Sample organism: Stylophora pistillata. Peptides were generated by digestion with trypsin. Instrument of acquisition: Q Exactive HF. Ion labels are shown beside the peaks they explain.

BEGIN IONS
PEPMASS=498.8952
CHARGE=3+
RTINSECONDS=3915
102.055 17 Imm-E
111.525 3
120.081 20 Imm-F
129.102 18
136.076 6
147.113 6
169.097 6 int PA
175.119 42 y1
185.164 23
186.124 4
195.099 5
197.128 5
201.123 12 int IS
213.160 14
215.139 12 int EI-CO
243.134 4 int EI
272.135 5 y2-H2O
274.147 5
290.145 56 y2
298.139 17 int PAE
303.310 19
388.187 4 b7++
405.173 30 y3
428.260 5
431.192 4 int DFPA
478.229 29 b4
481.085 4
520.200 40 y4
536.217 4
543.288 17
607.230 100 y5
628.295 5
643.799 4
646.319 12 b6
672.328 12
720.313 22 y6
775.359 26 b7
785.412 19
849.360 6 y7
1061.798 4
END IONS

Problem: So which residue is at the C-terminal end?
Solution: Arginine, i.e. R.

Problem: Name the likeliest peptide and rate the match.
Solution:
1. SKDFPAEISDDDR: 98%

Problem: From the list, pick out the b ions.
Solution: b4, b6 and b7.

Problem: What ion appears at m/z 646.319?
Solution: The m/z 646.319 peak is b6, meaning the first 6 residues (SKDFPA), charge 1+.

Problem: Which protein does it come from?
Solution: Uncharacterized protein (AWC38_SpisGene4534, A0A2B4SQ90), residues 226 to 238.